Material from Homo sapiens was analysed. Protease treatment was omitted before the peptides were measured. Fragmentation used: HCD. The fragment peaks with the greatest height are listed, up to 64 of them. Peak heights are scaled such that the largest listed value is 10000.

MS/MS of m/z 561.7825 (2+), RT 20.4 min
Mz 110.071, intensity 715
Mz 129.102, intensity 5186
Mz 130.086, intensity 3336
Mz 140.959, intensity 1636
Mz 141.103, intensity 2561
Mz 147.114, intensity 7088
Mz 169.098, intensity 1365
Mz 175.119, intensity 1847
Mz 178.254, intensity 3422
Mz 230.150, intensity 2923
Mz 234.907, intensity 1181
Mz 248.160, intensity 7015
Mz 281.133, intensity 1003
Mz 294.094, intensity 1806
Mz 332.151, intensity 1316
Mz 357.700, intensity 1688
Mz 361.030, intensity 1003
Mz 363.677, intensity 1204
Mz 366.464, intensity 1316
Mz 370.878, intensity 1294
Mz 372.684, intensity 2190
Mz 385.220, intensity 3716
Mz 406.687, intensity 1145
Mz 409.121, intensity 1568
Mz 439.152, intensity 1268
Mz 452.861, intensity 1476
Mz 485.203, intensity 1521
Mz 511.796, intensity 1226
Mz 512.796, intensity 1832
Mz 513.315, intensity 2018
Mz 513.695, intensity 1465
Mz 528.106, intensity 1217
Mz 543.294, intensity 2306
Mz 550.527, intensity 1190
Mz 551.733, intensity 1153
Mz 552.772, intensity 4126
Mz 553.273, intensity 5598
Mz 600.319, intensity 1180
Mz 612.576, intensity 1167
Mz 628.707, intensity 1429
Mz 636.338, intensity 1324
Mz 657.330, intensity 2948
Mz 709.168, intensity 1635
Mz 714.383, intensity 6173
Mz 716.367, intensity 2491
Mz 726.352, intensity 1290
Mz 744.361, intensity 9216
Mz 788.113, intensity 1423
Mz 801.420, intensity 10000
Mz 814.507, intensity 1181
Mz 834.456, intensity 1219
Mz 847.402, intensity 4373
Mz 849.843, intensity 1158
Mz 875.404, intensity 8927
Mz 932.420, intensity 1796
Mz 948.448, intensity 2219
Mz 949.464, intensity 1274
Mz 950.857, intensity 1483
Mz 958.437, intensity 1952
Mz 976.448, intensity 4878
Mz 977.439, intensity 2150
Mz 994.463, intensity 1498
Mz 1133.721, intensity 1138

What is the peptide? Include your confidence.
RLDTGNSMTK
Estimated confidence: 99%

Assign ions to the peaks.
y1 = 147.114; y2 = 248.160; b3 = 385.220; b6 = 657.330; b7 = 744.361; b7^2+ = 372.684; b8 = 875.404; b9 = 976.448; y1-H2O = 129.102; y1-NH3 = 130.086; y2-H2O = 230.150; y9-H2O = 948.448; b7-H2O = 726.352; b7-H2O^2+ = 363.677; b9-H2O = 958.437; a7 = 716.367; a8 = 847.402; precursor-H2O^2+ = 552.772; precursor-NH3^2+ = 553.273

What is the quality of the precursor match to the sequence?
The theoretical value, m/z 561.7822, yields a relative error of +0.5 ppm.

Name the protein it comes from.
Centrosomal protein of 41 kDa (CEP41, Q9BYV8), residues 29 to 38.

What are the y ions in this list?
y1 and y2.